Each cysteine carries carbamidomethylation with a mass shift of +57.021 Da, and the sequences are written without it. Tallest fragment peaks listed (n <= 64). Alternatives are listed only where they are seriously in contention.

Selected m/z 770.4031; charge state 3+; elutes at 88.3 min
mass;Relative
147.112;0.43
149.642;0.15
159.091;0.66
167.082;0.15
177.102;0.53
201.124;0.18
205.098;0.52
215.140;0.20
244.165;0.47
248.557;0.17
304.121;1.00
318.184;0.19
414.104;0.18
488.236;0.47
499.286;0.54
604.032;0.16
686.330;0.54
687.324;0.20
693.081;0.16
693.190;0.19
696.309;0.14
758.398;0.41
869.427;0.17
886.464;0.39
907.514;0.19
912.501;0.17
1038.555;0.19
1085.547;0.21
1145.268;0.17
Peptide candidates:
- SPQPLLTGLMWAQQGTTPGTPK	good
Modified residues: none; Molecular formula: C103H165N27O31S; Monoisotopic mass: 2308.1886 Da; Mass error: -0.5 ppm; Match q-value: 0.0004; Protein match: Mannosyl-oligosaccharide glucosidase (MOGS, A0A3Q1M9D9); Species: Bos taurus; Precursor neutral mass: 2308.187 Da
Ions assigned:
147.112 y1
159.091 immonium W
167.082 b2-H2O
215.140 internal-LT
244.165 y2
499.286 y5
758.398 y8
869.427 y9-NH3
886.464 y9
907.514 b9
1038.555 b10
1085.547 y11

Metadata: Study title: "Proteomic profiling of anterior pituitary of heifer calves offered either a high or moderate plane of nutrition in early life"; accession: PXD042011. Species of origin: Bos taurus. Recorded for this sample: material: anterior pituitary; time: 21 weeks of age. Digestion: trypsin. MS instrument: Q Exactive HF | fragmentation: HCD.